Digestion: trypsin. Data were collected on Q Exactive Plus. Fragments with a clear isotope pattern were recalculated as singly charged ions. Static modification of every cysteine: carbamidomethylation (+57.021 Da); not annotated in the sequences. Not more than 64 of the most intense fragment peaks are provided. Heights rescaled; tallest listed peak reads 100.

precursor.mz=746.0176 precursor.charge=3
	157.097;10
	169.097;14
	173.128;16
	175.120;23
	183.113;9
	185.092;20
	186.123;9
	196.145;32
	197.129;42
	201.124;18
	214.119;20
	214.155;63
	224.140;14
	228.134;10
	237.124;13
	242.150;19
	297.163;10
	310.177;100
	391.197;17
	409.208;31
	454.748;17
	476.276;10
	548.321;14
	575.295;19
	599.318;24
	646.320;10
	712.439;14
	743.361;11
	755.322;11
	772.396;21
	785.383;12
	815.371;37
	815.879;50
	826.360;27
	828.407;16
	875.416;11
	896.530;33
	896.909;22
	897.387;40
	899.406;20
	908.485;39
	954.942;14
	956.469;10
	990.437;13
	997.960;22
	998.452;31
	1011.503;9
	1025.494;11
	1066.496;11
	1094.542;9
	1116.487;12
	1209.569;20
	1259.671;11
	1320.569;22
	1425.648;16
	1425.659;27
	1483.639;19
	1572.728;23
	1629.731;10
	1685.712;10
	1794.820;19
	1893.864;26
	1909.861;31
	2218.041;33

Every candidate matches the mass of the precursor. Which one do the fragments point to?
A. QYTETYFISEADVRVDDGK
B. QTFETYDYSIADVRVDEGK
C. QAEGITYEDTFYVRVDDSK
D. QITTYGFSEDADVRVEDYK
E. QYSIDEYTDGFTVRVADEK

Answer: D
A count of matched b and y ions gives 0 for A, 0 for B, 0 for C, 13 for D and 0 for E.

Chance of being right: 99%
Fragment assignments: [(214.155, "a2"), (224.140, "b2-18"), (242.150, "b2"), (310.177, "y2"), (454.748, "y7^2"), (646.320, "b6-18"), (815.371, "y14^2"), (815.879, "y14^2 iso1"), (896.909, "y15^2"), (908.485, "y7"), (954.942, "b17-18^2"), (997.960, "y17^2"), (1094.542, "y9"), (1209.569, "y10"), (1425.648, "y12"), (1572.728, "y13"), (1629.731, "y14"), (1794.820, "b16-17"), (1893.864, "y16"), (1909.861, "b17-17")]